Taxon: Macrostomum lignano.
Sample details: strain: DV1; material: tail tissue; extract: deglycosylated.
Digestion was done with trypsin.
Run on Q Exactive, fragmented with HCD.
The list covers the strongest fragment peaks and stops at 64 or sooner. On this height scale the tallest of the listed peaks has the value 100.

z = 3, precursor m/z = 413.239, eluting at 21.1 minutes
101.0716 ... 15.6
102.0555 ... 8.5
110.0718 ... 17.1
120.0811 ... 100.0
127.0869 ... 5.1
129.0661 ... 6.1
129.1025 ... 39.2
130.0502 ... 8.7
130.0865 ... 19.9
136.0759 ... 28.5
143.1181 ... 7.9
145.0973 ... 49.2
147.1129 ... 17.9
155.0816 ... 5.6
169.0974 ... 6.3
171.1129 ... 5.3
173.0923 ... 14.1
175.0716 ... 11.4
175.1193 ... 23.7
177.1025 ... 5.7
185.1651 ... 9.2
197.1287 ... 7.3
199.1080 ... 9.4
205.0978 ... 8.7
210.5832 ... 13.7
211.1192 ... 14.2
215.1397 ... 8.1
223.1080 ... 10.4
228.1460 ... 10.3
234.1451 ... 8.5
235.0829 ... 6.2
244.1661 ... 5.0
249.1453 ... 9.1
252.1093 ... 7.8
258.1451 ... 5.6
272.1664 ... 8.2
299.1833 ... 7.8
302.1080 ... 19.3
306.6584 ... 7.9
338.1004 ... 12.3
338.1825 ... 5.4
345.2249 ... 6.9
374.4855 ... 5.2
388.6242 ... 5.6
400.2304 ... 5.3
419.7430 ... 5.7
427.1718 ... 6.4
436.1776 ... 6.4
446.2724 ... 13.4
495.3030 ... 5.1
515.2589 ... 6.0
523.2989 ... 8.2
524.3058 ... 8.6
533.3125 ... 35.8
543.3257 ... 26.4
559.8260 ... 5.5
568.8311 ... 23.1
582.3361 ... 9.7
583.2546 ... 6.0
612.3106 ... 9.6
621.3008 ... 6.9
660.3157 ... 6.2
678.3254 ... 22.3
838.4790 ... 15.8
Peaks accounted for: a2 (145.0973), y10(2+) (533.3125), y5 (543.3257), y1 (175.1193), y11(2+) (568.8311), y8 (838.4790), b2 (173.0923), y4 (446.2724), y2-H2O (228.1460), b5(2+) (249.1453), y10-H2O(2+) (524.3058), b11-H2O(2+) (523.2989), y5(2+) (272.1664), int. AAR (299.1833), y3 (345.2249), y8(2+) (419.7430), b2-H2O (155.0816), y11-H2O(2+) (559.8260), b4 (400.2304)
Possible peptides:
* TAARPPTPTVAR	99%
Formula: C53H92N18O16
Theoretical neutral mass: 1236.6939 Da
Intensity explained: 34%
Observed mass: 1236.695 Da
Residues the ladder does not order: A3-R4, P6-T7, V10-A11